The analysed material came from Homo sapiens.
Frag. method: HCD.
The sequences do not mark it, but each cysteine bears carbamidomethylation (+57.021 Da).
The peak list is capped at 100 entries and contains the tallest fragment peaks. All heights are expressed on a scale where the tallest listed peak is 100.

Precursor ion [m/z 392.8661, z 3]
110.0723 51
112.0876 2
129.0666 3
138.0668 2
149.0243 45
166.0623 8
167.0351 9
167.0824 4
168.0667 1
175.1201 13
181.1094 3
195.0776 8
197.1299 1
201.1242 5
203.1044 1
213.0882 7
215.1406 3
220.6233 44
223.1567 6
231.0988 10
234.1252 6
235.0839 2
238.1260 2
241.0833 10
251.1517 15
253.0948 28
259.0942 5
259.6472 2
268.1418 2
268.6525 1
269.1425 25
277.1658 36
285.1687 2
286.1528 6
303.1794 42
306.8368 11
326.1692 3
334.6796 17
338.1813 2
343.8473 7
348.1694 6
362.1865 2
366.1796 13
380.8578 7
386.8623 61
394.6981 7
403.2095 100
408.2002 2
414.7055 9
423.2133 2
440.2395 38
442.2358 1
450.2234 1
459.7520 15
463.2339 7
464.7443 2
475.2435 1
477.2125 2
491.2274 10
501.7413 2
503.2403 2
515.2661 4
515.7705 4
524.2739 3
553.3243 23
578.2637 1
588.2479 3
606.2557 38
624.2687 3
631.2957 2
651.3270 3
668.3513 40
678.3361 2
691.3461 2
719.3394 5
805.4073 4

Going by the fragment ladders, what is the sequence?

The 3+ precursor at m/z 392.8661 corresponds to a neutral mass of 1175.576 Da.

y-ion series, C-terminus onward, starting at 19.018 (water plus a proton):
y1 175.1201: +156.1023 = R
y2 303.1794: +128.0593 = Q
y3 440.2395: +137.0601 = H
y4 553.3243: +113.0848 = L/I
y5 668.3513: +115.0270 = D
y6 805.4073: +137.0560 = H
Last y -> MH+ (whole peptide): 371.18 = an open gap

The b series is read from the N-terminus and starts from a proton (1.007):
b2 259.0942: +258.0869 = a gap consistent with E + E
b(n) 624.2687: +365.1745 = an open gap

b 259.0942 plus y 805.4073 differs from the neutral mass plus two protons by 113.09 = L/I

Combined: (258.0869 Da)LHDLHQR. These steps give only the mass of each gap. Each L may be isoleucine.

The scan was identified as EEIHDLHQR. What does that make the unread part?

258.0869 = EE (calculated 258.085)
Total: 1175.568 Da calculated, 1175.576 Da from the precursor.

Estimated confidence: 99%
Matched peaks: 403.2095 = y6(2+) | 386.8623 = parent-H2O(3+) | 110.0723 = H immonium | 220.6233 = y3(2+) | 303.1794 = y2 | 668.3513 = y5 | 606.2557 = b5-H2O | 440.2395 = y3 | 277.1658 = y4(2+) | 253.0948 = int(HD) | 269.1425 = y6(3+) | 553.3243 = y4 | 334.6796 = y5(2+) | 251.1517 = int(IH) | 459.7520 = y7(2+) | 175.1201 = y1 | 366.1796 = int(IHD) | 306.8368 = y7(3+) | 241.0833 = b2-H2O | 231.0988 = a2 | 491.2274 = b4-H2O | 394.6981 = y6-NH3(2+) | 223.1567 = int(IH-CO) | 286.1528 = y2-NH3 | 719.3394 = b6-H2O | 259.0942 = b2 | 515.7705 = y8-H2O(2+) isotope | 515.2661 = y8-H2O(2+) | 805.4073 = y6 | 326.1692 = y5-NH3(2+) | 651.3270 = y5-NH3 | 624.2687 = b5 | 524.2739 = y8(2+) | 423.2133 = y3-NH3 | 112.0876 = R-NH3 immonium | 285.1687 = y2-H2O | 503.2403 = int(HDLH) | 501.7413 = b8(2+) | 268.6525 = y4-NH3(2+)